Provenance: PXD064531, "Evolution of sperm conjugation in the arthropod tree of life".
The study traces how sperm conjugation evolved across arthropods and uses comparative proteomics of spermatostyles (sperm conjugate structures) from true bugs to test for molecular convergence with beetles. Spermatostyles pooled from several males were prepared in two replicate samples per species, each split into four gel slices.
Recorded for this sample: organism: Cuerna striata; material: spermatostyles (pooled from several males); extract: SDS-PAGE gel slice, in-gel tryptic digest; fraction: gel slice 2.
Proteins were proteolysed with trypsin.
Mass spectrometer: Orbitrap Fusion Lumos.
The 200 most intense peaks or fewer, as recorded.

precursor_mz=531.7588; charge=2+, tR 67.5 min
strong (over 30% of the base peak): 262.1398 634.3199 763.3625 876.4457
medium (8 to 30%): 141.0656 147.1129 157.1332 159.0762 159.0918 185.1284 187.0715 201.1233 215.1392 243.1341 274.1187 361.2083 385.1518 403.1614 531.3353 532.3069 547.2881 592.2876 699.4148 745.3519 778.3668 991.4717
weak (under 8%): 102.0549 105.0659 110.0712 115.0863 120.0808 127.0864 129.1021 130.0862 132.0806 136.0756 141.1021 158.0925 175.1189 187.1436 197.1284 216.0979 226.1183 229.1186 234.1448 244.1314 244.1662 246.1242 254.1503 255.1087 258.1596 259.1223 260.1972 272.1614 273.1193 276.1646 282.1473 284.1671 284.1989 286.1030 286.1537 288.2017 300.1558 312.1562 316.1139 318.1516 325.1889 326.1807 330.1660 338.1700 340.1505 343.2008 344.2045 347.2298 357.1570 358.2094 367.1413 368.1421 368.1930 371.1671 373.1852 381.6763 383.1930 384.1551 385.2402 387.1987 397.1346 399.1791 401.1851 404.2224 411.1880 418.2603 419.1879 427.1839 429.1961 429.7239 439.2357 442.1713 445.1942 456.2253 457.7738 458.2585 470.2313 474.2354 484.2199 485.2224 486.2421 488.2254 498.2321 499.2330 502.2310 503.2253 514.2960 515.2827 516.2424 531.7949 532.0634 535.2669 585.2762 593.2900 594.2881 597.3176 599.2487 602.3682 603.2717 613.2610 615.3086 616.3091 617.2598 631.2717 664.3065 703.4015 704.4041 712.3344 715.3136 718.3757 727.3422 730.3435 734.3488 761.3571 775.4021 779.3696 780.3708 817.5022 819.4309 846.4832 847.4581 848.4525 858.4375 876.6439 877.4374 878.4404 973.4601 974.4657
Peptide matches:
1. ADIESWVDK (99%)
Modifications: none; Formula: C47H71N11O17; Error: +0.1 ppm; Cleavages seen: 8 of 8; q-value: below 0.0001; From protein: Protein disulfide-isomerase (g.28161, A0A1B6EMG6); Residues: 222-230
Marked peaks:
147.1129 → y1 +K
262.1398 → y2 +D
361.2083 → y3 +V
547.2881 → y4 +W
634.3199 → y5 +S
763.3625 → y6 +E
876.4457 → y7 +I
991.4717 → y8 +D
187.0715 → b2 +AD
300.1558 → b3 +I
429.1961 → b4 +E
129.1021 → y1-H2O
130.0862 → y1-NH3
244.1314 → y2-H2O
343.2008 → y3-H2O
616.3091 → y5-H2O
745.3519 → y6-H2O
858.4375 → y7-H2O
429.7239 → y7-H2O 2+
973.4601 → y8-H2O
282.1473 → b3-H2O
411.1880 → b4-H2O
159.0762 → a2
272.1614 → a3
201.1233 → int. DI-CO
215.1392 → int. IE-CO
229.1186 → int. DI
243.1341 → int. IE
246.1242 → int. SW-CO
258.1596 → int. WV-CO
274.1187 → int. SW
286.1537 → int. WV
312.1562 → int. IES-H2O
330.1660 → int. IES
373.1852 → int. SWV
385.1518 → int. ESW-H2O
401.1851 → int. WVD
403.1614 → int. ESW
445.1942 → int. DIES
502.2310 → int. ESWV
516.2424 → int. IESW
102.0549 → imm(E)
159.0918 → imm(W)
344.2045 → y3-H2O M+1
974.4657 → y8-H2O M+1
Likely co-fragmented peptide: AIVWGMQTR, charge 2, m/z 531.28; its peaks: y1 175.1189, b2 185.1284, y2 276.1646, b3 284.1989, y3 404.2224, y4 535.2669, y5 592.2876, y6 778.3668, y7 877.4374